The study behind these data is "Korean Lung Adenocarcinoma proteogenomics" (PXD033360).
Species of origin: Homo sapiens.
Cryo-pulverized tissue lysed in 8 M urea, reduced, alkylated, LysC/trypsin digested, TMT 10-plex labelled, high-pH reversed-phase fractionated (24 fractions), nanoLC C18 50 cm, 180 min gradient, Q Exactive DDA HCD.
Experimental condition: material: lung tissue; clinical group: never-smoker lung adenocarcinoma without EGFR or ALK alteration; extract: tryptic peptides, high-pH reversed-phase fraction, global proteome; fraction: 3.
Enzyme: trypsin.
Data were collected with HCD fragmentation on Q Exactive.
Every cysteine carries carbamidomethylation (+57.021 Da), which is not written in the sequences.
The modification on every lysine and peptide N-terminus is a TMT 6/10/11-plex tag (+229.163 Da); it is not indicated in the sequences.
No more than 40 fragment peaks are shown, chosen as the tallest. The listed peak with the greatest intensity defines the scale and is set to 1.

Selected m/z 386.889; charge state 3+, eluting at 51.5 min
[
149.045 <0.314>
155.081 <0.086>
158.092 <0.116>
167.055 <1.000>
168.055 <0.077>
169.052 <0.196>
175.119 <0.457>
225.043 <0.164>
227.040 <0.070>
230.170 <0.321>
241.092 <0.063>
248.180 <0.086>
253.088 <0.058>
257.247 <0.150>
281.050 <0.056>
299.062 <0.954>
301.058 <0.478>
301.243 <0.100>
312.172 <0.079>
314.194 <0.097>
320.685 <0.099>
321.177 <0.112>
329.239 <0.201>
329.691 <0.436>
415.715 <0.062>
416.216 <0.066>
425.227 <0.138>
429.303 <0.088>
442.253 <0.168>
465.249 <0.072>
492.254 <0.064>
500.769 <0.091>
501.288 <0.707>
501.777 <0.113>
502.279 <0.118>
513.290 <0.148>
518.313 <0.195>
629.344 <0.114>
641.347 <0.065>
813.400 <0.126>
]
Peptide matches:
#1 VGDQAQRR (confidence 0.98)
PTMs: only the fixed ones | Bond coverage: 4 of 7 | From protein: Actin-related protein 3 (ACTR3, P61158) | Location: 43-50 | Stretches of unproven order: G2-D3, A5-R7
Peak labels: y1-17 158.09; y1 175.12; intact tag 230.17; a1 301.24; y2-17 314.19; y5-17^2 321.18; b1 329.24; y5^2 329.69; y7^2 415.72; y7^2 13C 416.22; y3-17 442.25; b3 501.29; y4-17 513.29; b4 629.34; y5-17 641.35; y7-17 813.40